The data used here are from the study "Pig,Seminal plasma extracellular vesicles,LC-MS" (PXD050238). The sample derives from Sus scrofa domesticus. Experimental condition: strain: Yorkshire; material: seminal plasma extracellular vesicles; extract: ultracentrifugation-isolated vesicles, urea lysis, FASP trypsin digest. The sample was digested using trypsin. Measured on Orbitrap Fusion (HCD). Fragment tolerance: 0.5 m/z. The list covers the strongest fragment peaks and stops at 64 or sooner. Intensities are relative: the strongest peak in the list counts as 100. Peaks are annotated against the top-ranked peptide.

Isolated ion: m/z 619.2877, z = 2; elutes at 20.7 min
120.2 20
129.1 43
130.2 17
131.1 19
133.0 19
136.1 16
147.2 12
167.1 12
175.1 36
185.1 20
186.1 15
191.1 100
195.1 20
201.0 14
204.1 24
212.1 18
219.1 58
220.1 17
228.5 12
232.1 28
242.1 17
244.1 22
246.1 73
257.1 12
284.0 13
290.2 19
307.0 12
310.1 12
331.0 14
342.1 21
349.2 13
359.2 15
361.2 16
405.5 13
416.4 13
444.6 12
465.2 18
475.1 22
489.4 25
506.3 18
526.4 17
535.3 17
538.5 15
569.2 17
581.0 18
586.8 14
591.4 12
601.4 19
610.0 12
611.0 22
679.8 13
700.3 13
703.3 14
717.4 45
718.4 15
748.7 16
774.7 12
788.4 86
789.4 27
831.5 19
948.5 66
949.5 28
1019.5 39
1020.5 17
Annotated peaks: 175.1: y1+ +R, 246.1: y2+ +A, 361.2: y3+ +D, 489.4: y4+ +Q, 717.4: y6+ +VE, 359.2: y6++, 788.4: y7+ +A, 948.5: y8+ +C(+57.02), 1019.5: y9+ +A, 219.1: b2+ +AF, 290.2: b3+ +A, 191.1: a2+, 120.2: F immonium, 718.4: y6+ iso1, 789.4: y7+ iso1, 949.5: y8+ iso1, 1020.5: y9+ iso1
Top hit: AFAC(+57.02)AVEQDAR
Confidence: very strong, 99%
Other possibilities: nothing close
Mods: carbamidomethylation on C4
Elemental formula: C51H80N16O18S
Mass error: +4.1 ppm
Matched intensity: 47%
Protein match: Carbohydrate deacetylase (YDJC, A0A4X1V0J3)
Protein positions: 179-189
Species: Sus scrofa
Precursor neutral mass: 1236.561 Da
Residues the ladder does not order: A1-F2, V6-E7